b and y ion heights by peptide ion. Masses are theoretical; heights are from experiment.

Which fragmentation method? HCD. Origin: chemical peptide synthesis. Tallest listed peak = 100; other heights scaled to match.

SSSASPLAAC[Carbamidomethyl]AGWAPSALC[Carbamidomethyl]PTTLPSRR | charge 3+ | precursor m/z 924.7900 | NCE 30
[175.071,5%] "b2";[175.119,5%] "y1";[258.156,1%] "y4++";[262.103,3%] "b3";[314.698,1%] "y5++"
[333.140,5%] "b4";[420.173,7%] "b5";[464.272,5%] "y8++";[515.305,2%] "y4";[517.225,2%] "b6"
[544.287,3%] "y9++";[600.830,1%] "y10++";[630.309,2%] "b7";[636.348,1%] "y11++";[679.864,1%] "y12++"
[701.346,2%] "b8";[728.390,19%] "y13++";[763.909,12%] "y14++";[772.384,1%] "b9";[856.949,8%] "y15++"
[885.459,21%] "y16++";[920.978,20%] "y17++";[927.537,1%] "y8";[1000.993,29%] "y18++";[1036.512,41%] "y19++"
[1072.030,37%] "y20++";[1087.568,1%] "y9";[1128.572,12%] "y21++";[1177.099,100%] "y22++";[1220.615,26%] "y23++"
[1256.133,7%] "y24++";[1299.626,5%] "b26++";[1299.649,5%] "y25++";[1455.774,1%] "y13"

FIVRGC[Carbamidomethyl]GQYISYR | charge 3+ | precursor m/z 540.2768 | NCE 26
[175.119,8%] "y1";[261.160,14%] "b2";[269.653,2%] "y4++";[338.182,5%] "y2";[351.184,4%] "y5++"
[425.214,43%] "y3";[459.734,7%] "b8++";[516.329,3%] "b4";[538.298,38%] "y4";[541.266,7%] "b9++"
[630.301,11%] "y10++";[679.835,100%] "y11++";[701.362,30%] "y5";[722.856,5%] "b12++";[733.381,4%] "b6"
[736.377,22%] "y12++";[790.403,7%] "b7";[886.442,4%] "y7";[918.461,22%] "b8";[1081.525,11%] "b9"

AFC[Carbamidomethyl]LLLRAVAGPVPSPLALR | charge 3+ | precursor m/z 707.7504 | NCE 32
[175.119,19%] "y1";[219.113,5%] "b2";[285.192,8%] "y5++";[377.235,20%] "y7++";[379.143,7%] "b3"
[437.752,7%] "b7++";[569.377,19%] "y5";[656.409,9%] "y6";[753.462,100%] "y7";[758.970,9%] "y15++"
[815.512,14%] "y16++";[872.054,22%] "y17++";[945.534,16%] "b8";[949.583,18%] "y9";[952.069,15%] "y18++"
[1006.604,11%] "y10";[1044.602,7%] "b9";[1077.641,10%] "y11";[1115.639,16%] "b10";[1172.661,37%] "b11"

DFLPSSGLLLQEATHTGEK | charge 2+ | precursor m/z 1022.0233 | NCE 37
[147.113,14%] "y1";[263.103,100%] "b2";[333.177,15%] "y3";[376.187,8%] "b3";[434.225,27%] "y4"
[571.283,42%] "y5";[672.331,29%] "y6";[743.368,38%] "y7";[872.411,30%] "y8";[1000.469,26%] "y9"
[1113.553,37%] "y10";[1226.638,30%] "y11";[1396.743,10%] "y13";[1483.775,14%] "y14";[1570.807,6%] "y15"
[1667.860,25%] "y16"

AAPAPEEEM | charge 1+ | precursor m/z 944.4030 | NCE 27
[150.058,3%] "y1";[240.134,7%] "b3";[311.171,5%] "b4";[408.144,3%] "y3";[408.224,1%] "b5"
[537.186,1%] "y4";[537.267,2%] "b6";[634.239,100%] "y5";[666.309,4%] "b7";[705.276,5%] "y6"
[795.352,4%] "b8";[802.329,64%] "y7";[873.366,3%] "y8"

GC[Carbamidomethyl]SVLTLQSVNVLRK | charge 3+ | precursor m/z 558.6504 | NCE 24
[147.113,1%] "y1";[218.059,18%] "b2";[305.091,3%] "b3";[404.160,1%] "b4";[472.288,1%] "y8++"
[528.830,5%] "y9++";[579.354,18%] "y10++";[629.409,1%] "y5";[635.896,40%] "y11++";[685.430,22%] "y12++"
[728.946,100%] "y13++";[815.510,2%] "y7";[943.568,3%] "y8"

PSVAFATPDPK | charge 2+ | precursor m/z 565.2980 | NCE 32
[147.113,29%] "y1";[185.092,42%] "b2";[244.166,100%] "y2";[284.160,23%] "b3";[355.198,18%] "b4"
[456.245,17%] "y4";[502.266,6%] "b5";[557.293,16%] "y5";[628.330,11%] "y6";[775.398,11%] "y7"
[846.436,13%] "y8"

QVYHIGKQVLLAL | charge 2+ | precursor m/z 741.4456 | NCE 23
[132.102,3%] "y1";[203.139,13%] "y2";[228.134,17%] "b2";[316.223,13%] "y3";[391.198,6%] "b3"
[429.307,6%] "y4";[477.761,3%] "b8++";[527.296,12%] "b9++";[528.257,12%] "b4";[528.376,2%] "y5"
[546.350,5%] "y10++";[583.838,48%] "b10++";[627.882,13%] "y11++";[640.380,82%] "b11++";[641.341,22%] "b5"
[656.434,1%] "y6";[675.898,100%] "b12++";[677.416,1%] "y12++";[698.362,7%] "b6";[784.529,2%] "y7"
[826.457,5%] "b7";[841.551,20%] "y8";[954.516,5%] "b8";[954.635,10%] "y9";[1053.584,13%] "b9"
[1091.693,9%] "y10";[1166.668,14%] "b10";[1254.757,8%] "y11";[1279.752,3%] "b11"

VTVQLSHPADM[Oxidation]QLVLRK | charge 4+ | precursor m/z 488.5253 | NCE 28
[147.113,3%] "y1";[201.123,71%] "b2";[258.187,5%] "y4++";[303.214,4%] "y2";[314.729,1%] "y5++"
[396.225,7%] "y10+++";[416.298,25%] "y3";[428.250,3%] "b4";[441.912,4%] "y11+++";[452.276,10%] "y7++"
[470.922,3%] "y12+++";[508.617,15%] "y13+++";[509.789,1%] "y8++";[515.366,56%] "y4";[524.775,3%] "b10++"
[545.308,45%] "y9++";[551.303,25%] "y14+++";[584.326,53%] "y15+++";[593.834,65%] "y10++";[618.008,26%] "y16+++"
[628.450,24%] "y5";[662.364,21%] "y11++";[705.880,49%] "y12++";[756.509,6%] "y6";[762.422,100%] "y13++"
[826.451,71%] "y14++";[903.544,5%] "y7";[1018.571,3%] "y8";[1186.661,19%] "y10"